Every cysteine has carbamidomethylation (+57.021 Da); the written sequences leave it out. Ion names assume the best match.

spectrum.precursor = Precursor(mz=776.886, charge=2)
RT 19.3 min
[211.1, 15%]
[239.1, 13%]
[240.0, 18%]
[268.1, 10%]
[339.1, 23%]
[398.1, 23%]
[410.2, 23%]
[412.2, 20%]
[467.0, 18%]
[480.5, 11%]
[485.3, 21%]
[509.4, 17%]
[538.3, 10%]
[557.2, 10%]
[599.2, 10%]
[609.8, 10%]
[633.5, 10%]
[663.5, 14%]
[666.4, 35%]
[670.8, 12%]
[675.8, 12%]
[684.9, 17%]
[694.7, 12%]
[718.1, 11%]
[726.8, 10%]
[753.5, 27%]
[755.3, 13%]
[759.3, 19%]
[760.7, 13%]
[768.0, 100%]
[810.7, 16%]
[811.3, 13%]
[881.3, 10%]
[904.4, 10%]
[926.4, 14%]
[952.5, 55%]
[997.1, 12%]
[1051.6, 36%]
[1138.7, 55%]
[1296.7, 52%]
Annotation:
m/z 339.1: y3
m/z 410.2: y4
m/z 538.3: y5
m/z 666.4: y7
m/z 753.5: y8
m/z 881.3: y9
m/z 952.5: y10
m/z 1051.6: y11
m/z 1138.7: y12
m/z 1296.7: y14
m/z 239.1: b2-H2O
m/z 240.0: b2-NH3
m/z 398.1: b4-NH3
m/z 485.3: b5-NH3
m/z 926.4: b10-H2O
m/z 768.0: p-H2O(2+)
Peptide matches: {"QQGTSVAQSGAQAPGR[Label:13C(6)15N(4)]": "99%"}
Explained intensity: 62% | Bond coverage: 10 of 15 | Order taken from the database: G3-T4, G10-A11, P14-R16

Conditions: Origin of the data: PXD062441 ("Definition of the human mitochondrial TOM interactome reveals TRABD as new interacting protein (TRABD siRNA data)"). The sample is from Homo sapiens. The study maps the human mitochondrial TOM complex interactome and identifies TRABD as a new interactor. In this dataset, HEK293 cells were treated with TRABD siRNA or non-targeting siRNA, SILAC labelled, and lysates were mixed to measure the effect of TRABD knockdown on the cellular proteome, in four biological replicates with a label switch. Sample details: strain: HEK293 Flp-In T-REx; material: whole cell lysate; medium: SILAC DMEM high glucose with 10% dialyzed FBS; time: 72 h after siRNA transfection; silac mix: TRABD siRNA versus non-targeting siRNA. Proteins were digested with trypsin. Which instrument and fragmentation? Orbitrap Ascend and HCD. Fragment tolerance: 0.5 m/z.